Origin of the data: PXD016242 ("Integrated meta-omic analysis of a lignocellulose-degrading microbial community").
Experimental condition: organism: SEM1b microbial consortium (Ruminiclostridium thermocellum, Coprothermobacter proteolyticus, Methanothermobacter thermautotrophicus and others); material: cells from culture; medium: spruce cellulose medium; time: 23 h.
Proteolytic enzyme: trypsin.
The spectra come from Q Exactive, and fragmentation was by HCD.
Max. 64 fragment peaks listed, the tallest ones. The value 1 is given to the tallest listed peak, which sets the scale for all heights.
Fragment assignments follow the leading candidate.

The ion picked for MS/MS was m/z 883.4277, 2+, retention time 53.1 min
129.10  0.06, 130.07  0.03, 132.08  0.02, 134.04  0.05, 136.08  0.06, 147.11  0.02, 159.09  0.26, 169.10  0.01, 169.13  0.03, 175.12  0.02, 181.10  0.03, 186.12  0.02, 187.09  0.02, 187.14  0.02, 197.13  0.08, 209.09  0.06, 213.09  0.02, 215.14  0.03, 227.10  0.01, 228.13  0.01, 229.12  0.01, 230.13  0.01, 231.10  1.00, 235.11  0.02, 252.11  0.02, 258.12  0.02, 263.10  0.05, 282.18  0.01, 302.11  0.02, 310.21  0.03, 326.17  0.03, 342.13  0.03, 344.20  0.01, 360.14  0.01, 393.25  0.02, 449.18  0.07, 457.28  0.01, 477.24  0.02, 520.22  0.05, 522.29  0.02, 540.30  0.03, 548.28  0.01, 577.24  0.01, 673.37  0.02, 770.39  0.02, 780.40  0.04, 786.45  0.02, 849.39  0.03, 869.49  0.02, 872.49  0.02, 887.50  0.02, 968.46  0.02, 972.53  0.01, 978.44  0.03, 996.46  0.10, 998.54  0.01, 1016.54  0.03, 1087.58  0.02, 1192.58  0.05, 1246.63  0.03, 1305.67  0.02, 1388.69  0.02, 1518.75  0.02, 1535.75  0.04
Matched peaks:
y1: 134.04
y2: 231.10
y3: 360.14
y7: 770.39
y12: 1246.63
b2: 263.10
b3: 449.18
b4: 520.22
b5: 577.24
b8: 849.39
b9: 996.46
b11: 1192.58
b12: 1305.67
b14: 1535.75
y2-H2O: 213.09
y3-H2O: 342.13
b9-H2O: 978.44
b13-H2O: 1388.69
a2: 235.11
a9: 968.46
internal-PV-CO: 169.13
internal-GK: 186.12
internal-LT-CO: 187.14
internal-PV: 197.13
internal-EP-H2O: 209.09
internal-LT: 215.14
internal-EP: 227.10
internal-WA-CO: 230.13
internal-WA: 258.12
internal-DW: 302.11
internal-PVL: 310.21
internal-FPV: 344.20
internal-FPVL: 457.28
internal-PVLTE: 540.30
imm W: 159.09
Peptide candidates: {"FDWAGSGKFPVLTEPD": "99%"}
Modified residues: none
Elemental formula: C83H116N18O25
Calculated monoisotopic mass: 1764.8359 Da
Matched intensity: 79%
Backbone bonds with an ion: 11 of 15
Taxon: Acetivibrio thermocellus